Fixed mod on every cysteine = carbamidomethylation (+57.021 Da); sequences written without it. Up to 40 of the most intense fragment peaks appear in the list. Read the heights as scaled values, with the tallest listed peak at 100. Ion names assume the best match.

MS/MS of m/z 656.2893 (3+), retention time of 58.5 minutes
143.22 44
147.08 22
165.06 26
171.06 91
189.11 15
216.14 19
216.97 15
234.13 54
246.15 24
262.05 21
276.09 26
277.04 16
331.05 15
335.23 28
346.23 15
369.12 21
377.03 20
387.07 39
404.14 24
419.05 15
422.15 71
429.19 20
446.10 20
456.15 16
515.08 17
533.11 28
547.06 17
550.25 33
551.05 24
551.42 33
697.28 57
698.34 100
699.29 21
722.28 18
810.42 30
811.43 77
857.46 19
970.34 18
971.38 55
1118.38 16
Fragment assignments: 143.22 a2; 147.08 y1; 171.06 b2; 216.14 y2-H2O; 234.13 y2; 276.09 y5^2+; 335.23 y3; 369.12 b4-H2O; 387.07 b4; 404.14 y4-H2O; 422.15 y4; 547.06 b5; 698.34 y6; 699.29 y6 isotope; 811.43 y7; 971.38 y8; 1118.38 y9
Best match: AVTDCTSNFCLFQ[Deamidated]STSK
Estimated probability: 0.80
Other possibilities: AVTDCTSN[Deamidated]FCLFQSTSK, 0.10
Localization is not certain.
Precursor neutral mass: 1965.846 Da

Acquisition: Digestion was done with trypsin. Fragmentation technique: HCD. The fragment scans are low resolution (about ±0.5 m/z).